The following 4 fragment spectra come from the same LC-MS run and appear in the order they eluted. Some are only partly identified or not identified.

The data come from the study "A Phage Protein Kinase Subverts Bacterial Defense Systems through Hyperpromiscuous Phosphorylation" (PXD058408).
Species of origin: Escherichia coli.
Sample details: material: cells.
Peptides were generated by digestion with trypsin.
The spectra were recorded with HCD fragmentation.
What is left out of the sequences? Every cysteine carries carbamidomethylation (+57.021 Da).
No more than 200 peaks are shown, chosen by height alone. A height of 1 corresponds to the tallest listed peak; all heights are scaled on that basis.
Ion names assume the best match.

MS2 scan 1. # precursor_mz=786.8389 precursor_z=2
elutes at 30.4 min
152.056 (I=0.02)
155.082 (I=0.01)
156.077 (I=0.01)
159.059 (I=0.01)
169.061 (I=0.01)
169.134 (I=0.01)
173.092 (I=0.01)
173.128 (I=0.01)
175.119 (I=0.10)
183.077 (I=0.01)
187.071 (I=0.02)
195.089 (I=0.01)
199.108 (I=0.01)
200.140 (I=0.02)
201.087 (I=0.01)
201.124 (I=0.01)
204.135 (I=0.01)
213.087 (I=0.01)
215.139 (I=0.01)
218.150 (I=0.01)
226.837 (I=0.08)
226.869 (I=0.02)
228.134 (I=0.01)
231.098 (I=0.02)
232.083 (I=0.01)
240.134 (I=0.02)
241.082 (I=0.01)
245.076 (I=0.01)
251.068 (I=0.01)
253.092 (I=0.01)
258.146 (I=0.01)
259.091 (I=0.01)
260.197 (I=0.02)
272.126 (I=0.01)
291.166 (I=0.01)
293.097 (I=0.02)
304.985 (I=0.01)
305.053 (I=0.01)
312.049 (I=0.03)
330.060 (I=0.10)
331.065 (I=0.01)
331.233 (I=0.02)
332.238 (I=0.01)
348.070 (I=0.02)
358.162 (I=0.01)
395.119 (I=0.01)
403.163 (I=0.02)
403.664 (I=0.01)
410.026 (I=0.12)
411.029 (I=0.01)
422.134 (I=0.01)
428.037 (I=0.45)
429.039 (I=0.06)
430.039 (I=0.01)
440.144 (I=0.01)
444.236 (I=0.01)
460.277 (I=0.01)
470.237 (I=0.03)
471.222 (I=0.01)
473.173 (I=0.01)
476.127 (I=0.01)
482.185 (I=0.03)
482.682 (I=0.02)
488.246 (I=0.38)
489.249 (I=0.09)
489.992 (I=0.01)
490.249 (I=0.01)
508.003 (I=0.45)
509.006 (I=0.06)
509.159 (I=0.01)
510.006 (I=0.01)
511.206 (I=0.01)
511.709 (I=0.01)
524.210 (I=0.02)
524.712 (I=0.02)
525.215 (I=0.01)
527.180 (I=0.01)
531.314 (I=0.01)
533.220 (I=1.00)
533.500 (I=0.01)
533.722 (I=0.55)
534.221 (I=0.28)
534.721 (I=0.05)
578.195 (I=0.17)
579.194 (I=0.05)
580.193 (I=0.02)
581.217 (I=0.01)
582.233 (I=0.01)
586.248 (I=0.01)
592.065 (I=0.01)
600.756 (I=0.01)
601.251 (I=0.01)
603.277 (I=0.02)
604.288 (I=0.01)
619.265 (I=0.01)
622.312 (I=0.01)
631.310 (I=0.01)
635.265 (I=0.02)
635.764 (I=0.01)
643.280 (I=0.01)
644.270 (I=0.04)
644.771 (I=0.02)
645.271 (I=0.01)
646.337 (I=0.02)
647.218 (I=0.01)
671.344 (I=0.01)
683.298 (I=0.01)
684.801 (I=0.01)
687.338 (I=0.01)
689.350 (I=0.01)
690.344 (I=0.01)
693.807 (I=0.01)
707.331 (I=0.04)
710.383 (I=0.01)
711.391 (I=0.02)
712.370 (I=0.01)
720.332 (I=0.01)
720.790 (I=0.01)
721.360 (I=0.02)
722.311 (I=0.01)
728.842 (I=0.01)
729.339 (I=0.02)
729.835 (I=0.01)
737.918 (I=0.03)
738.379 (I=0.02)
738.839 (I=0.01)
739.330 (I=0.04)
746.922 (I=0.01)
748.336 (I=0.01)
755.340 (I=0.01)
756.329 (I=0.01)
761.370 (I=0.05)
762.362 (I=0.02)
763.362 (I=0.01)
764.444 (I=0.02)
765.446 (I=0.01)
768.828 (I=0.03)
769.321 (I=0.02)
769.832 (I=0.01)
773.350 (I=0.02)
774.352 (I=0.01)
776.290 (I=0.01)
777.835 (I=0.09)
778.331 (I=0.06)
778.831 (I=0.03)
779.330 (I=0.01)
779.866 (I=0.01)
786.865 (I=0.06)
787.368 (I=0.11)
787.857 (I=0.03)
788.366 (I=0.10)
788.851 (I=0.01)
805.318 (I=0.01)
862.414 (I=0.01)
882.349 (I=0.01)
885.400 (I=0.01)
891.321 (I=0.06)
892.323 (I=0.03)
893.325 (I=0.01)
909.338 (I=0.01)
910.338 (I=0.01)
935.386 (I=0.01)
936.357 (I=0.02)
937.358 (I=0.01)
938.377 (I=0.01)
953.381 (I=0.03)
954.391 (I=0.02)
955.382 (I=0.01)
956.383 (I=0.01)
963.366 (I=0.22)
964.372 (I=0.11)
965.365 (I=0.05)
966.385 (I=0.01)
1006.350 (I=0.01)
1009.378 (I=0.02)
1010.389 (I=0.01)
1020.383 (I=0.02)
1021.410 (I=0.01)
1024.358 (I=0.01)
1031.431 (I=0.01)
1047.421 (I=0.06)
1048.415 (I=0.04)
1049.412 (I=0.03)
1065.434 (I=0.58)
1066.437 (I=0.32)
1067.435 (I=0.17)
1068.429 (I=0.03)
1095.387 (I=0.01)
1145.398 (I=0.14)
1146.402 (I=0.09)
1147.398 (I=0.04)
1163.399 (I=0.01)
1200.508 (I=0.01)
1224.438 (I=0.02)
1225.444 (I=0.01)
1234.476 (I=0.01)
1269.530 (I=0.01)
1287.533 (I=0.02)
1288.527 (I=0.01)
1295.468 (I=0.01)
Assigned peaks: none made
Rank 1: unassigned

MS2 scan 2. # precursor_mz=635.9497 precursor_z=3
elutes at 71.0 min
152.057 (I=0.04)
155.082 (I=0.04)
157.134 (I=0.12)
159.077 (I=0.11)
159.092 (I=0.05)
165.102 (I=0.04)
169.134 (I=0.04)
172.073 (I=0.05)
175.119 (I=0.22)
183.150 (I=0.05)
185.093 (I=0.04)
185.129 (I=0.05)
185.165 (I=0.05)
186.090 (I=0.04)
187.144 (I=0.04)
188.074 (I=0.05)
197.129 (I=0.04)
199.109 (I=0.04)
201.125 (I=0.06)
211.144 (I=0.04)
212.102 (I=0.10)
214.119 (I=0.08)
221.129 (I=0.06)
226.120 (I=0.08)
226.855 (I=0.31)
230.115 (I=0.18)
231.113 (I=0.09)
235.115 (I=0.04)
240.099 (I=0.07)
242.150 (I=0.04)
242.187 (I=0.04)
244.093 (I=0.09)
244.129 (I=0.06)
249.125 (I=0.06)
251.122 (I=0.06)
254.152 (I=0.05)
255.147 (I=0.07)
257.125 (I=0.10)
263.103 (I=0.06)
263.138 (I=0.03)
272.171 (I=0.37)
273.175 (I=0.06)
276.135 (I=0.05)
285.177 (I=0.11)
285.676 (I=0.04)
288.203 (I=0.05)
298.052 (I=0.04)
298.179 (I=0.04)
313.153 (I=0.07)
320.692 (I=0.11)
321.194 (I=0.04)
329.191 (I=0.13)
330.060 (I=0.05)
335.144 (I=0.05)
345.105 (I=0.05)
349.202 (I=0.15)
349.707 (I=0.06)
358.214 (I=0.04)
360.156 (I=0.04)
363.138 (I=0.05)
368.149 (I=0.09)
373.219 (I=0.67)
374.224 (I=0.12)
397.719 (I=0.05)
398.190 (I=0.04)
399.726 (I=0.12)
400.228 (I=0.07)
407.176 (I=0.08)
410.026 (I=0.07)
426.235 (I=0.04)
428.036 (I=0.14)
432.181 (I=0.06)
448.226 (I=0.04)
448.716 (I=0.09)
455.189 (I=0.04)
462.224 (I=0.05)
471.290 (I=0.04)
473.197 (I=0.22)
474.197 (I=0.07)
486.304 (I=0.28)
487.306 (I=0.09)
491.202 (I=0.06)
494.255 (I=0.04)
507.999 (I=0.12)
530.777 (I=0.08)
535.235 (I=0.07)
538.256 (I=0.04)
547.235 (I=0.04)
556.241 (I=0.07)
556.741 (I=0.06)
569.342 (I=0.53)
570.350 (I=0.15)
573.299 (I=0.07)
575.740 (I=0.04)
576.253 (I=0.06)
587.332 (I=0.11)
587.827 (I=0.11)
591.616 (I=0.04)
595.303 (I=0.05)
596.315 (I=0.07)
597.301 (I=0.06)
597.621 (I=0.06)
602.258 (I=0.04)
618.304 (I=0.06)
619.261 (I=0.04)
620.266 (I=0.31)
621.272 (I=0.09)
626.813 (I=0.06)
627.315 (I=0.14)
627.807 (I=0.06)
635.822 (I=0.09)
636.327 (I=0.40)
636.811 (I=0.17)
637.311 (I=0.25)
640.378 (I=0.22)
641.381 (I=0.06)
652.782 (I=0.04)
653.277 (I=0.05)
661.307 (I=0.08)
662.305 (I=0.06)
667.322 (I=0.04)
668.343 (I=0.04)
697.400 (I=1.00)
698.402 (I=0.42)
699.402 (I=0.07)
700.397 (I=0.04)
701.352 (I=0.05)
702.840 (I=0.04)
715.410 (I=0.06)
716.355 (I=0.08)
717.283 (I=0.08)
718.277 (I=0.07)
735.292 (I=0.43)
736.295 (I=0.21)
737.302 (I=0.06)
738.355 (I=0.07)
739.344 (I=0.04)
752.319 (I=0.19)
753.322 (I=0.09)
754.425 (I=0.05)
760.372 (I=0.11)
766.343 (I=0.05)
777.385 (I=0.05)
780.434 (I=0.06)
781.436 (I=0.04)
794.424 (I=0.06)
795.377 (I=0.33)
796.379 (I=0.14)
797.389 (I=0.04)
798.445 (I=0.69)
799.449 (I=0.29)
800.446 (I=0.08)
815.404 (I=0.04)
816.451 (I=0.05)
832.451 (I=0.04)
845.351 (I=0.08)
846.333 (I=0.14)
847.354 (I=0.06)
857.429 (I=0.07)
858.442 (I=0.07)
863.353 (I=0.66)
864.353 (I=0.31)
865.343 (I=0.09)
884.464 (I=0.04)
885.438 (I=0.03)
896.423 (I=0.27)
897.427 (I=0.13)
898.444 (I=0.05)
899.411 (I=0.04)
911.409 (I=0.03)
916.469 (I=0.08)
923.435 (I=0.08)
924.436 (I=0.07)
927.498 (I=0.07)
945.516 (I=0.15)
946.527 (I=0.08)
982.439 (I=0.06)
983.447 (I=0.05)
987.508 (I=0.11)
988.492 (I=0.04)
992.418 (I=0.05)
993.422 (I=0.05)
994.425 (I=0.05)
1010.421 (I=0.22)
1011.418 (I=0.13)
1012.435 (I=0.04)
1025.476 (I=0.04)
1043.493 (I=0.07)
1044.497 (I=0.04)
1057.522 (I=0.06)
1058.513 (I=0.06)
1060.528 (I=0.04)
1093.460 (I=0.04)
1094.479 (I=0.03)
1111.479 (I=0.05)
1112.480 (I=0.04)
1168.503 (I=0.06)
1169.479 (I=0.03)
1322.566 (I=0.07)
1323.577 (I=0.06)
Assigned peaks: 175.12 [y(1) +R]; 272.17 [y(2) +P]; 373.22 [y(3) +T]; 486.30 [y(4) +I]; 667.32 [y(5) +T(ph)]; 738.36 [y(6) +A]; 795.38 [y(7) +G]; 398.19 [y(7)++]; 896.42 [y(8) +T]; 448.72 [y(8)++]; 1043.49 [y(9) +F]; 244.13 [b(2) +KD]; 473.20 [b(5) +GGD]; 620.27 [b(6) +F]; 735.29 [b(7) +D]; 368.15 [b(7)++]; 863.35 [b(8) +Q]; 432.18 [b(8)++]; 1010.42 [b(9) +F]; 556.24 [b(10)++ +T]; 255.15 [y(2)-NH3]; 569.34 [y(5)-H3PO4]; 285.18 [y(5)-H3PO4++]; 640.38 [y(6)-H3PO4]; 320.69 [y(6)-H3PO4++]; 697.40 [y(7)-H3PO4]; 349.20 [y(7)-H3PO4++]; 798.45 [y(8)-H3PO4]; 399.73 [y(8)-H3PO4++]; 945.52 [y(9)-H3PO4]; 1025.48 [y(9)-H2O]; 668.34 [y(12)-H3PO4++]; 226.12 [b(2)-H2O]; 455.19 [b(5)-H2O]; 602.26 [b(6)-H2O]; 717.28 [b(7)-H2O]; 846.33 [b(8)-NH3]; 992.42 [b(9)-H2O]; 1093.46 [b(10)-H2O]; 547.24 [b(10)-H2O++]; 575.74 [b(11)-H2O++]; 1322.57 [b(13)-H3PO4]; 159.08 [TG internal]; 199.11 [TP internal]; 212.10 [TGA-H2O internal]; 221.13 [FT-CO internal]; 230.12 [TGA internal]; 231.11 [FT-H2O internal]; 244.09 [DQ internal]; 249.13 [FT internal]; 263.10 [DF internal]; 276.14 [QF internal]; 345.11 [DGGD internal]; 273.18 [y(2) isotope]; 321.19 [y(6)-H3PO4++ isotope]; 349.71 [y(7)-H3PO4++ isotope]; 374.22 [y(3) isotope]; 400.23 [y(8)-H3PO4++ isotope]; 474.20 [b(5) isotope]; 487.31 [y(4) isotope]; 556.74 [b(10)++ isotope]; 570.35 [y(5)-H3PO4 isotope]; 621.27 [b(6) isotope]; 641.38 [y(6)-H3PO4 isotope]; 698.40 [y(7)-H3PO4 isotope]; 699.40 [y(7)-H3PO4 2nd isotope]; 736.30 [b(7) isotope]; 737.30 [b(7) 2nd isotope]; 796.38 [y(7) isotope]; 797.39 [y(7) 2nd isotope]; 799.45 [y(8)-H3PO4 isotope]; 800.45 [y(8)-H3PO4 2nd isotope]; 864.35 [b(8) isotope]; 897.43 [y(8) isotope]; 946.53 [y(9)-H3PO4 isotope]; 993.42 [b(9)-H2O isotope]; 994.43 [b(9)-H2O 2nd isotope]; 1011.42 [b(9) isotope]; 1044.50 [y(9) isotope]; 1323.58 [b(13)-H3PO4 isotope]
Rank 1: KDGGDFDQFTGAT(ph)ITPR, probability 99%

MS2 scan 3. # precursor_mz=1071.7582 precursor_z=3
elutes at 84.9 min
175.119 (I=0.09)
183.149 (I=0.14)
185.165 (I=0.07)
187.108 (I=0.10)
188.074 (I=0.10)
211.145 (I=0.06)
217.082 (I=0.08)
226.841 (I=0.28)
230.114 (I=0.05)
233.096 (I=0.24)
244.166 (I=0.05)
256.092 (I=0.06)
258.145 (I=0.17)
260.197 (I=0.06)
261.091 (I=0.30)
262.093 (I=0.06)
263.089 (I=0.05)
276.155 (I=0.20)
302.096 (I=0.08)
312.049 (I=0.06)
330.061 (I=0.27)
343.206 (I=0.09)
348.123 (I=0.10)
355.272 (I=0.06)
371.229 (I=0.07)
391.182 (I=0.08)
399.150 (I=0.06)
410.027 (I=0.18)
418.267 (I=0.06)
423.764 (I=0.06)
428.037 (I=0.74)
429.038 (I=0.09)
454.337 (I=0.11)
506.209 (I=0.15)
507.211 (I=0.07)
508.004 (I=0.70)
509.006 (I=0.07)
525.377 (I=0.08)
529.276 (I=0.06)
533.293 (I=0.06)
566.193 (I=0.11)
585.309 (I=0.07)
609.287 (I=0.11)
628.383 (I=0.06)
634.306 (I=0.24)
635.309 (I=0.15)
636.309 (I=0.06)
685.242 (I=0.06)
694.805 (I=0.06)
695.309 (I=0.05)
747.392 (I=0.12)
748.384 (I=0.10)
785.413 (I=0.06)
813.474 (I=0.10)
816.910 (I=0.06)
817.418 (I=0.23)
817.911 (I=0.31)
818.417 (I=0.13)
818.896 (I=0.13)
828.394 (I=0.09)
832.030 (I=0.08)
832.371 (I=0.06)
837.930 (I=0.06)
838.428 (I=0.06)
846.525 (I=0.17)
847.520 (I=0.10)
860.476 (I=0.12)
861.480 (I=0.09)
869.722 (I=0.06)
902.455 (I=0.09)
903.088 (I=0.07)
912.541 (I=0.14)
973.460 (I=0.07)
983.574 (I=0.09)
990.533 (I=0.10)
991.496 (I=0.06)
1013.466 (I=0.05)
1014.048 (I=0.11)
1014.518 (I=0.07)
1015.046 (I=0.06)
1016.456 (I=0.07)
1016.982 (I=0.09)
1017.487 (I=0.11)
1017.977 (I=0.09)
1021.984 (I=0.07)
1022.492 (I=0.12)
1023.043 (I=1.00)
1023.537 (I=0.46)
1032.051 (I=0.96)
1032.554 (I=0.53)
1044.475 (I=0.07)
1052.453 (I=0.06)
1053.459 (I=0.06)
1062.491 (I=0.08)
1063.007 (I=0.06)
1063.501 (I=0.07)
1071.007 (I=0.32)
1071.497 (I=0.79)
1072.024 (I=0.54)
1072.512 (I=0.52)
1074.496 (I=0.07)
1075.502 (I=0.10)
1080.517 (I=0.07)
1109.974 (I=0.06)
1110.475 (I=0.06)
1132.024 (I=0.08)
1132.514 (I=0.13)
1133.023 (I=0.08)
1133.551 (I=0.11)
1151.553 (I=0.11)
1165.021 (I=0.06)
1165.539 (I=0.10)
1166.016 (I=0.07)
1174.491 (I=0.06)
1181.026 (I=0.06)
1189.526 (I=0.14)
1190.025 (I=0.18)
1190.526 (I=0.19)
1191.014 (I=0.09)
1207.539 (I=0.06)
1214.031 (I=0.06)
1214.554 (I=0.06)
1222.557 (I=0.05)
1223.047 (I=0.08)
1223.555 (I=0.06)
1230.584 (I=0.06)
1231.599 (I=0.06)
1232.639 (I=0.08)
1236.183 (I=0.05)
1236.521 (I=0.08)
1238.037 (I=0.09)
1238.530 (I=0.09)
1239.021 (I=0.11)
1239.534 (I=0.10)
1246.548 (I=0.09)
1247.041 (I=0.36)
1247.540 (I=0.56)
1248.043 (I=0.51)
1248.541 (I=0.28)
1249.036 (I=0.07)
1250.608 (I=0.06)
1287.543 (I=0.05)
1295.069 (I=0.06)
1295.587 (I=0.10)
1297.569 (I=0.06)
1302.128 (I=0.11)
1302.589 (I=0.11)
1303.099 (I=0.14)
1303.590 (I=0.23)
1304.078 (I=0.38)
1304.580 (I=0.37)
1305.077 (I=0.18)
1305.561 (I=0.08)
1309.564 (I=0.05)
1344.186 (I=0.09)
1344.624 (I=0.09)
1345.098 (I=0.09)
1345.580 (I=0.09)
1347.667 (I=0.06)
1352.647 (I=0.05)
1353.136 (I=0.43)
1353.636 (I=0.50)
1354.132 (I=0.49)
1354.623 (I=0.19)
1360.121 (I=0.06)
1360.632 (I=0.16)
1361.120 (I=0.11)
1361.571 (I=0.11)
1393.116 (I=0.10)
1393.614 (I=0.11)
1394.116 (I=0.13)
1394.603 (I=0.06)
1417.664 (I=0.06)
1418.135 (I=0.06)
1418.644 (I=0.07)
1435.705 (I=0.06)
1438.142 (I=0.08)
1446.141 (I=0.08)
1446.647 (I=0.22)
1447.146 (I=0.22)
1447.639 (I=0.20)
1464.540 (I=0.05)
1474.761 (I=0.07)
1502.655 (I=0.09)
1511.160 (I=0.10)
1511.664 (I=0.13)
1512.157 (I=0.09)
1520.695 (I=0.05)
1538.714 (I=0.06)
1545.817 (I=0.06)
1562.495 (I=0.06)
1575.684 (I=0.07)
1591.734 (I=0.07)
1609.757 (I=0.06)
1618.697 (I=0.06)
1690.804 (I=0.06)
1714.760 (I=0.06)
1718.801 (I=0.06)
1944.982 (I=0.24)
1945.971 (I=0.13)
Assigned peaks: none made
Rank 1: unidentified

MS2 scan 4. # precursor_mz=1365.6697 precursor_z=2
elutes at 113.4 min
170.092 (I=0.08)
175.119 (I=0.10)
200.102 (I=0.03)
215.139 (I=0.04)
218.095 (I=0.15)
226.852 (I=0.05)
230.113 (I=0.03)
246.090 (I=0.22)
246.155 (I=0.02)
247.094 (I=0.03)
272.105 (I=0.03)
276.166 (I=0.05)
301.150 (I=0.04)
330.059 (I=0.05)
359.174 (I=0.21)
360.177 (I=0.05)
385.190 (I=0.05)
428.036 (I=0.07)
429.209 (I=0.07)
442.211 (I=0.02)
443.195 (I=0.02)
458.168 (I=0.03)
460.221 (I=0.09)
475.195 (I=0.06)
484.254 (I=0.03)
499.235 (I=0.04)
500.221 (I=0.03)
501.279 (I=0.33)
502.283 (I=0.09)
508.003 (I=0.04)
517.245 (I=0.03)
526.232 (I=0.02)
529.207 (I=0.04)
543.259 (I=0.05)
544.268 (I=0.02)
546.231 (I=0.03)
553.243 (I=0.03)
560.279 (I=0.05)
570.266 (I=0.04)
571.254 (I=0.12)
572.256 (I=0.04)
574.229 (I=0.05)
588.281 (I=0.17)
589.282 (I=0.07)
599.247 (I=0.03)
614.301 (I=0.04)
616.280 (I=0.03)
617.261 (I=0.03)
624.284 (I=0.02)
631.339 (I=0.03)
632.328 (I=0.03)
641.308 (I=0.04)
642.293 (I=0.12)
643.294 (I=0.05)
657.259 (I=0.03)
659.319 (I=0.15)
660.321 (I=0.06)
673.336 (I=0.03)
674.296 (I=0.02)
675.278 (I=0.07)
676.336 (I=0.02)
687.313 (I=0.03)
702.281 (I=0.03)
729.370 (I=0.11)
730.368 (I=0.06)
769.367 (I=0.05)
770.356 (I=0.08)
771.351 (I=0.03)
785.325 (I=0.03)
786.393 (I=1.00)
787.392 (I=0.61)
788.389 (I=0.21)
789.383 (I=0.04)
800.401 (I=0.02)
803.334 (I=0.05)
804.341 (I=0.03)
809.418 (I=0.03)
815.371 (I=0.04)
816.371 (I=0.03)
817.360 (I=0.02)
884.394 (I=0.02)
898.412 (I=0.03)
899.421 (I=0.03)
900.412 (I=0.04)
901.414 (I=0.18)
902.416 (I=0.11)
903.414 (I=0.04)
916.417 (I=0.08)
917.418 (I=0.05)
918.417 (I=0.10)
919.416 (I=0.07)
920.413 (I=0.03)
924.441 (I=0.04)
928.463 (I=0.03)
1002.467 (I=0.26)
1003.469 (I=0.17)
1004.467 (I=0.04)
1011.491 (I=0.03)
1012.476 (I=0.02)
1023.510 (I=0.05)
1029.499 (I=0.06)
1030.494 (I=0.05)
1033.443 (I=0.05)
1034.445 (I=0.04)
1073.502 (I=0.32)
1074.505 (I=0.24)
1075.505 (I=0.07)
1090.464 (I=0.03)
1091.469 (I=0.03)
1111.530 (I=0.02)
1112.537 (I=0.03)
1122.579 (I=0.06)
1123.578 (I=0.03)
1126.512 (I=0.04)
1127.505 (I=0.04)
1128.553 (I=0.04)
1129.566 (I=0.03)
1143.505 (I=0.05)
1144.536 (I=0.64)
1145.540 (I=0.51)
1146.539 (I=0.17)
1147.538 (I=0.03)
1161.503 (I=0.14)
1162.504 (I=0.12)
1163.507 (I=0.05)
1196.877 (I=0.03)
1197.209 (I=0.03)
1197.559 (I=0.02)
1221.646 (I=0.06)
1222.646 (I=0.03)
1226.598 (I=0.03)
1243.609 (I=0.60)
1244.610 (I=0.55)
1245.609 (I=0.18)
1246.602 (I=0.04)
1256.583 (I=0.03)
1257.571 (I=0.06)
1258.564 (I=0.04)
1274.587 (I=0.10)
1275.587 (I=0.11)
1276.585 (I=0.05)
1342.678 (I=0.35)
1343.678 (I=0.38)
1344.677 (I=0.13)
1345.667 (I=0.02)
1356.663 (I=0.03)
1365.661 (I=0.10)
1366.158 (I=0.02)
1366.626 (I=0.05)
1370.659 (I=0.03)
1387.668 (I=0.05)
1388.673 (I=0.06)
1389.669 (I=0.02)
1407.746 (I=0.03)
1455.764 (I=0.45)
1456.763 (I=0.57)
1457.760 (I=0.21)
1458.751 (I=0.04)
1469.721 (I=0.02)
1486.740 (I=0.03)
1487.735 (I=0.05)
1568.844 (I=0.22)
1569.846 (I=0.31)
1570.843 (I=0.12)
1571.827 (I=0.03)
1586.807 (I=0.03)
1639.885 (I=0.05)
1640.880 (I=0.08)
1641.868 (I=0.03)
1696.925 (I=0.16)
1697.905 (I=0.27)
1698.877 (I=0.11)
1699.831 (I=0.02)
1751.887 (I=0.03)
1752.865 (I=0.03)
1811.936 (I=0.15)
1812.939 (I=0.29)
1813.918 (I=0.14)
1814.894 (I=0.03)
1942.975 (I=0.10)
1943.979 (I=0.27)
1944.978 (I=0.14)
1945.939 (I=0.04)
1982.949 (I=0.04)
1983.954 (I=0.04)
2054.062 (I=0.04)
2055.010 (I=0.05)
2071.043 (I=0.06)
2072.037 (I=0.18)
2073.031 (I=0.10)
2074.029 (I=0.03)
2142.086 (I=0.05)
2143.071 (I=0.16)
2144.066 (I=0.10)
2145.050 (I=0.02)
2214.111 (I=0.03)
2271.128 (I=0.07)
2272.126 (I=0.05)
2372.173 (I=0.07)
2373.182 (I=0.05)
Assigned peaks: none made
Rank 1: unassigned